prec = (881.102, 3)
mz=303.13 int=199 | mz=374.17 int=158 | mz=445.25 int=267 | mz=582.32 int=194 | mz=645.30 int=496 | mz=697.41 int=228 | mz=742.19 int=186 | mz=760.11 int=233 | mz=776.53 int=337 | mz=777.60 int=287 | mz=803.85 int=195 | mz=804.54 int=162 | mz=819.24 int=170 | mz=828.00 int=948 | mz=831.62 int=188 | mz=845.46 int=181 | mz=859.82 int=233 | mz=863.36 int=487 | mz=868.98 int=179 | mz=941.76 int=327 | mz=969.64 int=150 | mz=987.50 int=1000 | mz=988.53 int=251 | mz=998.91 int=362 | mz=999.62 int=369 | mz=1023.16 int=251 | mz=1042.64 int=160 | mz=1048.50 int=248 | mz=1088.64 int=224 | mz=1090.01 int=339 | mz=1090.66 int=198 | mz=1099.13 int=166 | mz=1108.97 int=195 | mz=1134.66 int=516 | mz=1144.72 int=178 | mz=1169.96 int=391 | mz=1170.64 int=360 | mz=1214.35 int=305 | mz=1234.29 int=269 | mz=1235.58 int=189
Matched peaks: y3 = 303.13, y4 = 374.17, y5 = 445.25, y7 = 645.30, y8 = 776.53, y16++ = 828.00, y18++ = 941.76, b9 = 987.50, b9 M+1 = 988.53, b18++ = 998.91, y19++ = 1023.16, b19++ = 1042.64, y11 = 1048.50, b10 = 1088.64, b20-H2O++ = 1090.01, b20++ = 1099.13, y21++ = 1108.97, b21++ = 1134.66, b22++ = 1169.96, y23++ = 1214.35, b24++ = 1234.29, b11 = 1235.58
Proposed peptide: LTPLTAYQVTFNDESGQMSIAAGAR, 99%
Chemical formula: C114H181N31O39S; Theoretical neutral mass: 2640.2854 Da; Share of listed intensity explained: 65%; Backbone bonds with an ion: 15 of 24; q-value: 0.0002; Measured neutral mass: 2640.284 Da; Order taken from the database: L1-T2, P3-L4, T5-A6, Q8-V9, N12-E14, S15-Q17, G23-A24

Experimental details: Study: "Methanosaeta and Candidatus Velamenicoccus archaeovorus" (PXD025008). Differential ultracentrifugation (10 000 S and 100 S), protein extraction, SDS-PAGE with 10 slices per lane, in-gel trypsin digestion, C18 ZipTip cleanup, Easy-nLC II nano-HPLC with LTQ Orbitrap Velos MS/MS. Conditions of this sample: run type: fraction series; organism: Methanosaeta and Candidatus Velamenicoccus archaeovorus (enrichment culture); material: cells; medium: methanogenic medium with limonene as carbon source; extract: 10 000 S pellet (10kS cells); fraction: gel slice 01. Digest: trypsin. The instrument in this experiment was LTQ Orbitrap Velos; ions were fragmented by CID. The fragment scans are low resolution (about ±0.5 m/z).